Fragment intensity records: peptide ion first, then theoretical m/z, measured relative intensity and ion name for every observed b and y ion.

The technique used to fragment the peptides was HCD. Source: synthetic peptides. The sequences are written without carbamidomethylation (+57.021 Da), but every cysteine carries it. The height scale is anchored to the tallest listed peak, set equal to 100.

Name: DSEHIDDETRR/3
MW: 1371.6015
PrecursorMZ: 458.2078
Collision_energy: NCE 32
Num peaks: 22
166.114 1 y2 2+
175.119 26 y1
203.066 13 b2
216.638 56 y3 2+
281.159 58 y4 2+
338.672 54 y5 2+
396.186 38 y6 2+
432.268 4 y3
452.728 100 y7 2+
469.168 14 b4
521.257 82 y8 2+
561.310 5 y4
582.252 7 b5
585.779 27 y9 2+
599.752 1 b10 2+
629.295 8 y10 2+
676.337 7 y5
697.279 7 b6
791.364 4 y6
812.306 6 b7
904.448 1 y7
941.348 2 b8

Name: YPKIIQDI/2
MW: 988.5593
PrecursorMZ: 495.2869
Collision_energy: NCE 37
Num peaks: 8
132.102 100 y1
247.129 60 y2
261.123 22 b2
389.218 36 b3
502.302 58 b4
615.386 22 b5
743.445 16 b6
858.472 16 b7

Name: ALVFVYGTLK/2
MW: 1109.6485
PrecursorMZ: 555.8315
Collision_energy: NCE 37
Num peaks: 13
147.113 11 y1
185.128 100 b2
260.197 16 y2
284.197 17 b3
361.245 12 y3
418.266 30 y4
431.265 2 b4
530.334 1 b5
581.329 59 y5
680.398 42 y6
827.466 50 y7
926.535 20 y8
1039.619 1 y9

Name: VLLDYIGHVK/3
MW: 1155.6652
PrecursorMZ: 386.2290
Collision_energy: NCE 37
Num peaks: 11
147.113 23 y1
213.160 35 b2
246.181 42 y2
383.240 40 y3
440.262 100 y4
441.271 28 b4
553.346 45 y5
716.409 31 y6
717.418 13 b6
831.436 36 y7
944.520 5 y8

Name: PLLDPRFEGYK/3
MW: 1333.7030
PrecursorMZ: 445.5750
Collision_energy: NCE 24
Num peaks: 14
147.113 2 y1
211.144 7 b2
310.176 1 y2
324.228 2 b3
367.198 1 y3
400.208 1 y6 2+
439.255 31 b4
448.735 100 y7 2+
506.248 1 y8 2+
562.790 2 y9 2+
619.332 2 y10 2+
643.309 1 y5
896.462 1 y7
1025.542 1 b9

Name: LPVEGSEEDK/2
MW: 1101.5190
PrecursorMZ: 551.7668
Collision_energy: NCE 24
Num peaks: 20
147.113 2 y1
211.144 10 b2
262.140 6 y2
310.213 4 b3
391.182 1 y3
397.164 1 y7 2+
439.255 4 b4
446.698 4 y8 2+
495.225 100 y9 2+
496.277 1 b5
520.225 1 y4
583.309 1 b6
607.257 1 y5
664.278 9 y6
712.351 1 b7
793.321 14 y7
841.394 3 b8
892.389 17 y8
956.421 2 b9
989.442 7 y9

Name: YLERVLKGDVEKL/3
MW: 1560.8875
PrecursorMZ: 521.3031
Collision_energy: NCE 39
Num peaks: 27
132.102 58 y1
260.197 100 y2
277.155 33 b2
281.653 13 b4 2+
389.239 20 y3
394.729 3 y7 2+
406.197 4 b3
451.777 4 b7 2+
480.287 20 b8 2+
488.308 12 y4
537.801 54 b9 2+
562.298 84 b4
587.335 7 b10 2+
603.335 7 y5
643.377 33 y11 2+
651.856 6 b11 2+
660.356 35 y6
661.367 64 b5
699.919 19 y12 2+
715.904 6 b12 2+
774.451 80 b6
788.451 16 y7
902.546 26 b7
959.567 7 b8
1074.594 46 b9
1173.663 7 b10
1302.705 11 b11

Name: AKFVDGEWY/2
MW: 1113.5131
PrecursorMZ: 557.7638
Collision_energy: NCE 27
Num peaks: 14
182.081 100 y1
200.139 15 b2
347.208 6 b3
368.160 40 y2
446.276 18 b4
467.227 4 b8 2+
554.225 1 y4
561.303 20 b5
618.325 2 b6
669.251 3 y5
747.367 66 b7
768.320 1 y6
933.446 65 b8
1043.483 2 y8

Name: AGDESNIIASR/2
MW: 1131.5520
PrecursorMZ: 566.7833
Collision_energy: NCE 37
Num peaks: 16
129.066 19 b2
175.119 19 y1
244.093 39 b3
262.151 18 y2
333.188 60 y3
373.135 4 b4
446.272 100 y4
460.167 3 b5
559.356 41 y5
574.210 2 b6
673.399 44 y6
687.294 3 b7
760.431 77 y7
889.474 21 y8
1004.501 11 y9
1061.522 9 y10

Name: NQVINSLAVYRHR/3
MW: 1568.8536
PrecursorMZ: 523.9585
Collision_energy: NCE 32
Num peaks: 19
175.119 14 y1
243.109 26 b2
312.178 3 y2
316.175 1 y4 2+
342.177 9 b3
365.709 1 y5 2+
401.228 2 y6 2+
457.770 3 y7 2+
468.279 1 y3
501.286 10 y8 2+
558.307 44 y9 2+
614.849 100 y10 2+
664.383 90 y11 2+
698.378 1 b12 2+
728.413 3 y12 2+
730.411 1 y5
801.448 2 y6
1001.564 1 y8
1115.607 1 y9